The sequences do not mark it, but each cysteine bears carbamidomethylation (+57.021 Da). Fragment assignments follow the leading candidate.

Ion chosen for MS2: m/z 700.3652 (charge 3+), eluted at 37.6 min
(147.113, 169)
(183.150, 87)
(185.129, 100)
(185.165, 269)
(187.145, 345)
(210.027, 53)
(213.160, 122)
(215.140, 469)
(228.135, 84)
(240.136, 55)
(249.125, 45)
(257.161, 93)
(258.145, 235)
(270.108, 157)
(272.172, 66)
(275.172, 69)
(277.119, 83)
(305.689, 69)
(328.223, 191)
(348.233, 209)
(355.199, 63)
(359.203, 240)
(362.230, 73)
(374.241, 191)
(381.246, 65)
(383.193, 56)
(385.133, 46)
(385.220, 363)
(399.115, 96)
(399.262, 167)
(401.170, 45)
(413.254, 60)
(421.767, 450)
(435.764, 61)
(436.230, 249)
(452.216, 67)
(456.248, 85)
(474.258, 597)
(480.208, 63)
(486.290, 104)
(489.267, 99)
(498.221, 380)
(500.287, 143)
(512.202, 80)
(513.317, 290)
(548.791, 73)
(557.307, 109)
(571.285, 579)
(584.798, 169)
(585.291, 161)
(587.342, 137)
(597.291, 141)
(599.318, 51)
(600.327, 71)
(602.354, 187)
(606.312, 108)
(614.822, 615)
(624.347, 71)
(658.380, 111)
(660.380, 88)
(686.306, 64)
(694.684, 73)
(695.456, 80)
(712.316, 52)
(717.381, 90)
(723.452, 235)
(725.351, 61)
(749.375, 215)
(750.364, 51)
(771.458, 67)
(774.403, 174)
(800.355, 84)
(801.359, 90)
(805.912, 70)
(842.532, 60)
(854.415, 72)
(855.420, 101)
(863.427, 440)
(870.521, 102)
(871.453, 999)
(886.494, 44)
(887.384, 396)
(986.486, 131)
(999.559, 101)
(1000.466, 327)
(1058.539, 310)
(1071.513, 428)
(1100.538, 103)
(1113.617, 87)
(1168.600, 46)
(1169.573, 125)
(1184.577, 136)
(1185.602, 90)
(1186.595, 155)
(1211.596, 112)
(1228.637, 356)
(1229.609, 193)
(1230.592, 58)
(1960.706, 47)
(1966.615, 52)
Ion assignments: [(147.113, "y1"), (228.135, "VQ internal"), (249.125, "FE-CO internal"), (257.161, "b4^2+"), (258.145, "y2-NH3"), (270.108, "DPG internal"), (275.172, "y2"), (277.119, "FE internal"), (305.689, "b5^2+"), (362.230, "b6^2+"), (374.241, "y3"), (383.193, "PGDL internal"), (385.133, "DPGD internal"), (385.220, "b3"), (401.170, "GDLD internal"), (435.764, "b7^2+"), (436.230, "y8^2+"), (456.248, "LDVQ internal"), (489.267, "y4"), (498.221, "PGDLD internal"), (500.287, "b8^2+"), (513.317, "b4"), (548.791, "b9-NH3^2+"), (557.307, "b9^2+"), (597.291, "PGDLDV internal"), (602.354, "y5"), (606.312, "b10-NH3^2+"), (614.822, "b10^2+"), (694.684, "parent-NH3^3+"), (695.456, "a6"), (717.381, "y6"), (723.452, "b6"), (749.375, "b13^2+"), (774.403, "y7"), (805.912, "b14^2+"), (842.532, "a7"), (863.427, "b15^2+"), (870.521, "b7"), (871.453, "y8"), (986.486, "y9"), (999.559, "b8"), (1100.538, "y10"), (1113.617, "b9"), (1211.596, "b10-NH3"), (1228.637, "b10")]
Possible peptides:
  RLDKPLFENDPGDLDVQK	confident, 99%
PTMs: none
Formula: C92H147N25O31
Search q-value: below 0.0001
Precursor neutral mass: 2098.074 Da
Order not fixed by the main ion series: R1-D3

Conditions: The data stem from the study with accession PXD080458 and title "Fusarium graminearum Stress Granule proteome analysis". The sample analysed here came from Fusarium graminearum. Sample conditions: extract: stress granule-enriched fraction. Proteins were cut into peptides with trypsin. The mass spectrometer was Q Exactive.